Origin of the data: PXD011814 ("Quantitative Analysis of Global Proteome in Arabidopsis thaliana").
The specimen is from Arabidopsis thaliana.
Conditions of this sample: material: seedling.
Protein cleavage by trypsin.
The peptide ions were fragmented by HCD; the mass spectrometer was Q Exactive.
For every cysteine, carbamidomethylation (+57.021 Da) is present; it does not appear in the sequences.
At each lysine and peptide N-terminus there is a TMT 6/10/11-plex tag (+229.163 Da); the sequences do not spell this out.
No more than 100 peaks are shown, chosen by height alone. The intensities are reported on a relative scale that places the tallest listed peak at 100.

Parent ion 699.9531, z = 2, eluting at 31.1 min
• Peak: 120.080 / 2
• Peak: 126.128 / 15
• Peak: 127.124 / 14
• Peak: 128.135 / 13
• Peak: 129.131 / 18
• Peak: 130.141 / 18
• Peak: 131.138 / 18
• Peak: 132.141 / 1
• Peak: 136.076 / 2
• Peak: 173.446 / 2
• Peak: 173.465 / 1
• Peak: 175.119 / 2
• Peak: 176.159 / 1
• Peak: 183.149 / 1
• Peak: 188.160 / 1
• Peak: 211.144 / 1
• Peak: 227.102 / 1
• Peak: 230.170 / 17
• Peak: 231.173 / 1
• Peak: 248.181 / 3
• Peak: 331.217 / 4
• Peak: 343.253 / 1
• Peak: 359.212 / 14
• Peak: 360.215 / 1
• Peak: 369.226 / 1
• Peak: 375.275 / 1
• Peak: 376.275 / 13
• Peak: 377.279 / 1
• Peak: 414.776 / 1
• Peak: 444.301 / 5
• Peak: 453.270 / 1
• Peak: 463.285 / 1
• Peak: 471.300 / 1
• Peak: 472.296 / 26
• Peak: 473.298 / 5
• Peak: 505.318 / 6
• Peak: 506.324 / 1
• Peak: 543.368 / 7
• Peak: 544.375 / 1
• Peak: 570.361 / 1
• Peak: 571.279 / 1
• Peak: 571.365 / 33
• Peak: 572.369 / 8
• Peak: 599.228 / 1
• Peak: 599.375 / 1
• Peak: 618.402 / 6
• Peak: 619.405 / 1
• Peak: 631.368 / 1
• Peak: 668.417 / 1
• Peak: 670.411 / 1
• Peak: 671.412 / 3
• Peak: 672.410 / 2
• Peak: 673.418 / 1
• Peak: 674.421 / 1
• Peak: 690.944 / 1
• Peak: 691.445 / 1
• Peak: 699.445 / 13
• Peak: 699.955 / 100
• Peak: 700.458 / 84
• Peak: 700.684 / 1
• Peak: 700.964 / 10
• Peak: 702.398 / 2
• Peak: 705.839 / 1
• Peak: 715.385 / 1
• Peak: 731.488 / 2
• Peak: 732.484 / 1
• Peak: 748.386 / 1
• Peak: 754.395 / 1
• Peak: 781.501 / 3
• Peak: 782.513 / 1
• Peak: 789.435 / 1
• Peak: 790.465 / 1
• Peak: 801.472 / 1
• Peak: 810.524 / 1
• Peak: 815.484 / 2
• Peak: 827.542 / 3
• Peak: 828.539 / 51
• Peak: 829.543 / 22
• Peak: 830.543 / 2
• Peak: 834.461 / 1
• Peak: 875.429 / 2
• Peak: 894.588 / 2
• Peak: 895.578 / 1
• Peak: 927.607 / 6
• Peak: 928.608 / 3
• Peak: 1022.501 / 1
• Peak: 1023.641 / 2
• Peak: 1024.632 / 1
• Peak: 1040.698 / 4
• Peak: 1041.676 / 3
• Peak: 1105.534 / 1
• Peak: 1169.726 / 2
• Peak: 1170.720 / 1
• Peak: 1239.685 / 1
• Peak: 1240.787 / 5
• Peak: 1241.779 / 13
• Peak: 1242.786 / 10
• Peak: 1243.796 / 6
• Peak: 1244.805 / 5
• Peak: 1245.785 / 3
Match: ELVPLLEK (prob. 99%)
Modified residues: only the fixed ones
Chemical formula: C60[13C]8H117N11[15N]2O17
Calculated mass: 1397.8899 Da
Matched intensity: 82%
Cleavages seen: 7 of 7
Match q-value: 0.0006
Order not shown by the fragments: none
Interpreted peaks:
- 126.128: reporter
- 127.124: reporter
- 128.135: reporter
- 129.131: reporter
- 130.141: reporter
- 131.138: reporter
- 132.141: reporter 13C
- 183.149: internal PL-CO
- 211.144: internal PL
- 230.170: whole tag
- 231.173: whole tag 13C
- 331.217: a1
- 359.212: b1
- 360.215: b1 13C
- 376.275: y1
- 377.279: y1 13C
- 414.776: y5^2+
- 444.301: a2
- 453.270: internal PLLE
- 472.296: b2
- 473.298: b2 13C
- 505.318: y2
- 506.324: y2 13C
- 543.368: a3
- 544.375: a3 13C
- 571.365: b3
- 572.369: b3 13C
- 618.402: y3
- 619.405: y3 13C
- 668.417: b4
- 690.944: parent-H2O^2+
- 691.445: parent-NH3^2+
- 699.955: parent^2+
- 700.458: parent^2+ 13C
- 700.964: parent^2+ 13C2
- 731.488: y4
- 732.484: y4 13C
- 781.501: b5
- 810.524: y5-H2O
- 828.539: y5
- 829.543: y5 13C
- 830.543: y5 13C2
- 894.588: b6
- 927.607: y6
- 928.608: y6 13C
- 1040.698: y7